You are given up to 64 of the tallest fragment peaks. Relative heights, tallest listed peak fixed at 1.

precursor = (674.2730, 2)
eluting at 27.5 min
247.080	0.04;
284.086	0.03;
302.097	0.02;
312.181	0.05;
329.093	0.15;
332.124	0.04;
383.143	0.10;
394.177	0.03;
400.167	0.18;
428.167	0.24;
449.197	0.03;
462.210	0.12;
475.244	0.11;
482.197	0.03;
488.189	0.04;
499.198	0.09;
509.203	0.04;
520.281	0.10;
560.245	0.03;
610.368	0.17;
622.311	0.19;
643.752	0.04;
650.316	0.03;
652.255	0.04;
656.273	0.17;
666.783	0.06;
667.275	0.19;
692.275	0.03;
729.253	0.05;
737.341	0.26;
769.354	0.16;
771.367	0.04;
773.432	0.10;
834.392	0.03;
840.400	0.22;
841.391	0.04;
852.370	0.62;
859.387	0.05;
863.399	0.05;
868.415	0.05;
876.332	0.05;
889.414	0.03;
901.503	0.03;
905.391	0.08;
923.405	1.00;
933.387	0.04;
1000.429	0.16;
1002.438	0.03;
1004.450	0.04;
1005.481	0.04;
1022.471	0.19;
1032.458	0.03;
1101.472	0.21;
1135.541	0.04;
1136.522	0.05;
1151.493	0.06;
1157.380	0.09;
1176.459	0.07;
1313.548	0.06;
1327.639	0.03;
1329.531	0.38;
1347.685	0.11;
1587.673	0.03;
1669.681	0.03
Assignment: DMTC[Carbamidomethyl]AIFDSC[Carbamidomethyl]K (confidence 90%)
Chemical formula: C54H86N14O20S3
Monoisotopic mass: 1346.5305 Da
Error: +0.7 ppm
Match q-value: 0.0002
Interpreted peaks: 394.177 y3, 509.203 y4, 656.273 y5, 692.275 b6, 769.354 y6, 840.400 y7, 1000.429 y8, 1101.472 y9

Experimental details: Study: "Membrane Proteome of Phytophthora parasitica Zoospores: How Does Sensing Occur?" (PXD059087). The sample analysed here came from Phytophthora nicotianae. The digestion used trypsin. The instrument was timsTOF Pro.